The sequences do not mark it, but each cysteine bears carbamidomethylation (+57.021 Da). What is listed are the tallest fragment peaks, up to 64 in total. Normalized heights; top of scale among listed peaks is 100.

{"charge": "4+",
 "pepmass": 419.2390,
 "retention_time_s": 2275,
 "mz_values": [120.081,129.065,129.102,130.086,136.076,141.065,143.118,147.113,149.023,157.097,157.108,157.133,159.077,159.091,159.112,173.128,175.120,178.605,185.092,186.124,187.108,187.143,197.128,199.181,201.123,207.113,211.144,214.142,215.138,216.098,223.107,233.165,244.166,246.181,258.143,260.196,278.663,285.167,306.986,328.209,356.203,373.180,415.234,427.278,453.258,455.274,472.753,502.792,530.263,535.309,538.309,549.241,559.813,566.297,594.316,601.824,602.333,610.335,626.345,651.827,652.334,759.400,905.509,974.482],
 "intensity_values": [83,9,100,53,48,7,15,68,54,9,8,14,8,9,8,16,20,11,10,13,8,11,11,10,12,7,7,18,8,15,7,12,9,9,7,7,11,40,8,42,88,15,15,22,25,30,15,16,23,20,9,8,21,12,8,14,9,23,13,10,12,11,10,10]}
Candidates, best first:
  RQAVTNVDRTISSVK (prob. 0.65)
  RQAVTNVDRTLSSVK (prob. 0.35)
Observed mass: 1672.927 Da
Annotated peaks, assuming the first: 129.102 = y1-H2O+; 356.203 = b3+; 147.113 = y1+; 130.086 = y1-NH3+; 328.209 = a3+; 285.167 = b2+; 455.274 = b4+; 453.258 = y8++; 610.335 = y11++; 427.278 = a4+; 559.813 = y10++; 502.792 = y9++; 373.180 = int. DRT; 601.824 = y11-NH3++; 278.663 = b5++; 178.605 = b3++; 905.509 = y8+; 246.181 = y2+; 538.309 = b5-H2O+

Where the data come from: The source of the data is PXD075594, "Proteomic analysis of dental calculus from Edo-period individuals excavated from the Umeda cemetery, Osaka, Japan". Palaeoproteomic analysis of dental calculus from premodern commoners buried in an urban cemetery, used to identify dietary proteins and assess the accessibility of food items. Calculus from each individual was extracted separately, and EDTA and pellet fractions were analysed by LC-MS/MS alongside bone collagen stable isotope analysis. Experimental condition: organism: Homo sapiens; material: dental calculus (archaeological). The proteins had been digested by trypsin. Fragmentation was carried out by HCD, with Q Exactive Plus as the instrument.